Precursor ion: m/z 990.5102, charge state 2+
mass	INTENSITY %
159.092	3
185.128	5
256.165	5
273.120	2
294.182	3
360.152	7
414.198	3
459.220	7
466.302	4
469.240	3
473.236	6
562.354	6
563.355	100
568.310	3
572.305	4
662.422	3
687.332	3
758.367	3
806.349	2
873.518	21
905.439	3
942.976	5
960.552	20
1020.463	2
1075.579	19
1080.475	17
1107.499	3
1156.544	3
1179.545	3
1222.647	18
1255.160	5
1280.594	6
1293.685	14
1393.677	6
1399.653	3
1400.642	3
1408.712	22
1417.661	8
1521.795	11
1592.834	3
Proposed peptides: {"VSSNALDAFDSPNVPPLAR[+10.0083]": "almost certain"}
Formula: C80[13C]6H136N20[15N]4O29; Monoisotopic mass: 1978.9988 Da; Mass error: +3.6 ppm; Bond coverage: 13 of 18; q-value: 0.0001; From protein: asparaginase (CG-6428, Q9W4N6); Protein positions: 236-254
Peak assignments:
- y5, 563.355
- y13, 1408.712
- y8, 873.518
- y9, 960.552
- y10, 1075.579
- y11, 1222.647
- y12, 1293.685
- y14, 1521.795
- b14, 1417.661
- b5, 459.220
- internal-SSNA, 360.152
- y1, 185.128
- y2, 256.165
- y4, 466.302
- b6, 572.305
- b7, 687.332
- b11, 1107.499
- internal-NALD, 414.198
- b9, 905.439
- b14-NH3, 1400.642
- y15, 1592.834
- b8, 758.367
- y6, 662.422
- internal-VPP, 294.182
- b14-H2O, 1399.653
- b10, 1020.463
- internal-SNA, 273.120

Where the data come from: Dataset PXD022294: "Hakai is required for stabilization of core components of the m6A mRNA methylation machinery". The sample is from Drosophila melanogaster. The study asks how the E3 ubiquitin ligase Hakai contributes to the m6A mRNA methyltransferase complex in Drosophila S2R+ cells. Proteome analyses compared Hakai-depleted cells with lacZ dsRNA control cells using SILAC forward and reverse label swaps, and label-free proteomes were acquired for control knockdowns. Conditions of this sample: strain: S2R+; material: cells; silac mix: Hakai knockdown (heavy) vs lacZ control knockdown (light), forward. Enzymatic digestion was performed using trypsin. MS instrument: Q Exactive Plus | fragmentation: HCD.